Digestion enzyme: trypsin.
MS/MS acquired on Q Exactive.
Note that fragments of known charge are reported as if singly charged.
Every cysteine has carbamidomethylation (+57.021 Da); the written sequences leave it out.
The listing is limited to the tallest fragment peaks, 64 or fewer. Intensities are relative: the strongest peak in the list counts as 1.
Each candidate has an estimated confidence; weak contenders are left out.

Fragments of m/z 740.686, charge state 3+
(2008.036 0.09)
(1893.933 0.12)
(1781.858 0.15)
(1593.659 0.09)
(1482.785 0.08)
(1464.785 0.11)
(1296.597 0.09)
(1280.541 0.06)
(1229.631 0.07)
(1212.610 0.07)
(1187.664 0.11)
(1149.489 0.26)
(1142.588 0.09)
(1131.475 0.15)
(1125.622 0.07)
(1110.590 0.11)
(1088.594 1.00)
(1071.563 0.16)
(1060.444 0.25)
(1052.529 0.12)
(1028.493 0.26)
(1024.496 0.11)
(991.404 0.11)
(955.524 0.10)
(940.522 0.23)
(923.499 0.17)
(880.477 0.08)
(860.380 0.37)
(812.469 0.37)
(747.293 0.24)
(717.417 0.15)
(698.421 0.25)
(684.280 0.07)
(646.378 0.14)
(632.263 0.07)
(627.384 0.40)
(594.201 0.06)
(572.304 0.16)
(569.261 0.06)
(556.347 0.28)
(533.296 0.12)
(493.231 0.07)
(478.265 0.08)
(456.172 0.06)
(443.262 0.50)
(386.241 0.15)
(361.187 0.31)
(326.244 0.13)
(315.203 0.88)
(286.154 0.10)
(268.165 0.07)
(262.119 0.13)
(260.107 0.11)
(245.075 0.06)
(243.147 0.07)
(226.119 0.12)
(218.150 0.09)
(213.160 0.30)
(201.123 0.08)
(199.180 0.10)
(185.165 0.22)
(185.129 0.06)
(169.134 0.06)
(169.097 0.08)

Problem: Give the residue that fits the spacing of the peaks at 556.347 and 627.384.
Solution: Observed difference: 71.037. Matching residue: alanine (A). Residue mass: 71.037.

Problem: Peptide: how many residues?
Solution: Length: 21 residues.

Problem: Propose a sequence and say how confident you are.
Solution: NKMEEDLMSAMQNAAIGAPAK
P(correct): 0.99
Lower-ranked matches: none in contention

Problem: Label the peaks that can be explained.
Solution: {"internal-AP": 169.097, "internal-AI": 185.129, "y2-NH3": 201.123, "y2": 218.150, "b2-NH3": 226.119, "b2": 243.147, "internal-ED": 245.075, "internal-MQ": 260.107, "y3": 315.203, "y4": 386.241, "y5": 443.262, "y6": 556.347, "y7": 627.384, "b5": 632.263, "y8": 698.421, "b6": 747.293, "y9": 812.469, "b7": 860.380, "y10-NH3": 923.499, "y10": 940.522, "b9-H2O": 1060.444, "y11": 1071.563, "b10-H2O": 1131.475, "y12": 1142.588, "b10": 1149.489, "y13-NH3": 1212.610, "y13": 1229.631, "b11": 1280.541, "b14": 1593.659}